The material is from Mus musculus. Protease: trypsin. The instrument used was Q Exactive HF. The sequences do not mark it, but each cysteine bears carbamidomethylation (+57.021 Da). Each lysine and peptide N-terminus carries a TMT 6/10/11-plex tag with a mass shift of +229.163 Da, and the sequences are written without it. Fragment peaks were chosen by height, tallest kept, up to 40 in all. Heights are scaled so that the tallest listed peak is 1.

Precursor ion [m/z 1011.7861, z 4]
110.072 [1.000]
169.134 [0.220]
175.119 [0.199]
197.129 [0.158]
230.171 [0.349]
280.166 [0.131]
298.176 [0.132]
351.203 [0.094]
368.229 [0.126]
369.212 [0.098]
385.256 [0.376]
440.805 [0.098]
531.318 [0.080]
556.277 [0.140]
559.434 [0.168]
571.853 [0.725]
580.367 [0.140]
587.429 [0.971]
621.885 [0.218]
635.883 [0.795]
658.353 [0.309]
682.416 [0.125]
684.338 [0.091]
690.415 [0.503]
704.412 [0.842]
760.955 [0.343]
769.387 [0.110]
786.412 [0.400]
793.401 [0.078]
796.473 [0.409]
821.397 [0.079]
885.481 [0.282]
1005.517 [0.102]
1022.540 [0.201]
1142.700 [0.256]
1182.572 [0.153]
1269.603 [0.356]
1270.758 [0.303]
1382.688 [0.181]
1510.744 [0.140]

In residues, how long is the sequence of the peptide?
Its length is 33 residues.

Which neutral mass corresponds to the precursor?
Mass (neutral) 4043.115 Da, computed as (m/z − 1.00728) × 4.

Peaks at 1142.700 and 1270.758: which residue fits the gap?
The spacing of 128.058 matches glutamine (Q), whose residue mass is 128.059.

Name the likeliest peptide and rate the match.
KPPVFDQHLAPVTASEGDSVQLSCHVQGSEPIR
P(correct): 99%
Other contenders: n/a

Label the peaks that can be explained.
175.12 y1, 385.26 y3, 658.35 y6, 786.41 y7, 885.48 y8, 1022.54 y9, 1182.57 y10, 1269.60 y11, 1382.69 y12, 1510.74 y13, 587.43 b1, 440.81 b4 2+, 1142.70 b6, 571.85 b6 2+, 1270.76 b7, 635.88 b7 2+, 704.41 b8 2+, 760.96 b9 2+, 796.47 b10 2+, 531.32 b10 3+, 368.23 y3-NH3, 769.39 y7-NH3, 1005.52 y9-NH3, 559.43 a1, 169.13 int PV-CO, 197.13 int PV, 280.17 int PVT-H2O, 298.18 int PVT, 369.21 int APVT, 556.28 int PPVFD, 684.34 int PPVFDQ, 110.07 imm H, 230.17 whole tag

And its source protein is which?
Titin (Ttn, A2ASS6), residues 9232 to 9264.

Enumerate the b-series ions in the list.
b1, b4, b6, b7, b8, b9 and b10.